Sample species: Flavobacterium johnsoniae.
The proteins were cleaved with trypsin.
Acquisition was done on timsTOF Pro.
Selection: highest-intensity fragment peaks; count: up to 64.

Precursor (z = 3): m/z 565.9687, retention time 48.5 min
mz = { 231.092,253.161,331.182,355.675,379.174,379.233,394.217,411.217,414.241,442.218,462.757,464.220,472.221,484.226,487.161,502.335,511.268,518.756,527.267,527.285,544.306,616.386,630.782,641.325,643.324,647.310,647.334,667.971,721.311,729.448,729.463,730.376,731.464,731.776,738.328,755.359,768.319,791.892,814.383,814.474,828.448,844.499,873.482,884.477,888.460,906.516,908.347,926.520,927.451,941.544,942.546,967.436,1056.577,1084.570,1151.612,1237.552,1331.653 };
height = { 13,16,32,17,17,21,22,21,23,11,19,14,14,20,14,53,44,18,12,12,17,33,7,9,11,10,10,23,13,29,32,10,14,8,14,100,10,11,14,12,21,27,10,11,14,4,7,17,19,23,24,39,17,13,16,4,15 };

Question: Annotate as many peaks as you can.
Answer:
- y(4)+, 502.335
- y(5)+ +N, 616.386
- y(6)+ +I, 729.463
- y(7)+ +D, 844.499
- y(8)+ +P, 941.544
- b(4)+, 527.285
- b(5)+ +N, 641.325
- b(6)+ +N, 755.359
- b(8)+ +PD, 967.436
- b(8)++, 484.226
- y(7)-NH3++, 414.241
- y(8)-NH3++, 462.757
- y(10)-H2O+, 1151.612
- b(6)-NH3+, 738.328
- y(8)+ isotope, 942.546

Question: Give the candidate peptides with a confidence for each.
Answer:
* LRPC(+57.02)NNPDINTIIR, 99%

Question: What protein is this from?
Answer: Phosphatase PAP2 family protein (BKM63_09885, A0A1J7BTD1), residues 85 to 98; it is shared, with other genes numbering 1.

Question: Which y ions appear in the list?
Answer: y4, y5, y6, y7 and y8.

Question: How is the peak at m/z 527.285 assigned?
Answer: m/z 527.285 is identified as b(4)+, representing the first 4 residues (LRPC), charge 1+.

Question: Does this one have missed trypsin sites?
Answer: No site was missed.